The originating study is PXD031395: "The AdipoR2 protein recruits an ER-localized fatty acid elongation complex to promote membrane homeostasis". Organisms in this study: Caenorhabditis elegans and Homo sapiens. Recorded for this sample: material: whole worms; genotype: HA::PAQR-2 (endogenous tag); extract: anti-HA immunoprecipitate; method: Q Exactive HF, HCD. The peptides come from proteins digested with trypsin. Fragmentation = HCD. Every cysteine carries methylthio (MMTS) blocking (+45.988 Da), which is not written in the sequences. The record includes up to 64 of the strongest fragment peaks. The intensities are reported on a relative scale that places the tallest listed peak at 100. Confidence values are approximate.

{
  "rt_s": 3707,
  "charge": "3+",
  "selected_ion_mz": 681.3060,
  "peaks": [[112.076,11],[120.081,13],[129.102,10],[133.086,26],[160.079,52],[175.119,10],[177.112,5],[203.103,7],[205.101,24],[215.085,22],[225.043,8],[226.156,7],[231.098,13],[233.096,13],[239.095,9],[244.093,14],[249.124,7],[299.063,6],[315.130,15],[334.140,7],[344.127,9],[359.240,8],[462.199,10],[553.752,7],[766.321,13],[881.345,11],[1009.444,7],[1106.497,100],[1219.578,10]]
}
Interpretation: MTEFADQLPKDECEALR 99%
Precursor mass error: +0.3 ppm; Matched intensity: 70%; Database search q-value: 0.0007; Protein: Heat shock protein hsp-6 (hsp-6, P11141)
Assignments:
120.08,F immonium
175.12,y1
203.10,internal TE-CO
205.10,a2
215.09,b2-H2O
226.16,internal PK
231.10,internal TE
233.10,b2
244.09,internal DQ
315.13,internal ADQ
334.14,a3
344.13,b3-H2O
359.24,y3
462.20,internal FADQ
553.75,y9 2+
766.32,y6
881.35,y7
1009.44,y8
1106.50,y9
1219.58,y10